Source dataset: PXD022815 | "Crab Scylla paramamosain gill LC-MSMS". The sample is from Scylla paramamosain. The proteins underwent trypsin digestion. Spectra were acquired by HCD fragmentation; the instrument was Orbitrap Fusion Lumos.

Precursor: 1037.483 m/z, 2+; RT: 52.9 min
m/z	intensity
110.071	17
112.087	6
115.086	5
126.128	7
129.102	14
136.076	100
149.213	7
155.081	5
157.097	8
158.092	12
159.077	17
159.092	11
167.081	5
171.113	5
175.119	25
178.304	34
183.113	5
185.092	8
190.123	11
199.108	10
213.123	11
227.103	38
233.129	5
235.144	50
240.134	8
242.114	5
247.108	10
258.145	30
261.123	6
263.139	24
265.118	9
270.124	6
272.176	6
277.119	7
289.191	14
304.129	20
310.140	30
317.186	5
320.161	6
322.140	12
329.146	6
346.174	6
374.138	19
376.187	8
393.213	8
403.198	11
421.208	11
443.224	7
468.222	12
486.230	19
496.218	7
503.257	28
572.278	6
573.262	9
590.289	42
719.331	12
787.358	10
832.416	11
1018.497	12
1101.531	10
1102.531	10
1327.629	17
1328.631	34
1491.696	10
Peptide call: VYTGVYPEM(+15.99)WIESPSGSR (strong)
Formula: C93H136N22O30S; Theoretical neutral mass: 2072.9513 Da; Explained intensity: 72%; Bond coverage: 8 of 17; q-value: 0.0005; Protein: Alpha-2-macroglobulin (O3P69_017494, A0AAW0TWQ8); Species: Scylla paramamosain; Neutral mass: 2072.951 Da; Residues the ladder does not order: V1-Y2, T3-G4, V5-M9, P14-S17
Peak assignments: 112.087 -> imm(R-NH3) | 129.102 -> internal GV-CO | 136.076 -> imm(Y) | 157.097 -> internal GV | 158.092 -> y_1-NH3 | 159.077 -> internal TG | 159.092 -> imm(W) | 167.081 -> internal SP-H2O | 175.119 -> y_1 | 185.092 -> internal SP | 199.108 -> internal PE-CO | 227.103 -> internal PE | 233.129 -> internal YP-CO | 235.144 -> a_2 | 240.134 -> internal TGV-H2O | 242.114 -> internal PSG | 247.108 -> internal YT-H2O | 258.145 -> internal TGV | 261.123 -> internal YP | 263.139 -> b_2 | 265.118 -> internal YT | 304.129 -> internal YTG-H2O | 320.161 -> internal GVY | 322.140 -> internal YTG | 329.146 -> internal SPSG | 346.174 -> b_3-H2O | 374.138 -> internal PEM(+15.99) | 393.213 -> a_4 | 403.198 -> b_4-H2O | 421.208 -> b_4 | 486.230 -> y_5-NH3 | 503.257 -> y_5 | 572.278 -> y_6-H2O | 573.262 -> y_6-NH3 | 590.289 -> y_6 | 719.331 -> y_7 | 832.416 -> y_8 | 1018.497 -> y_9 | 1101.531 -> y_10-CH4SO | 1102.531 -> y_10-CH4SO+i | 1327.629 -> y_12-CH4SO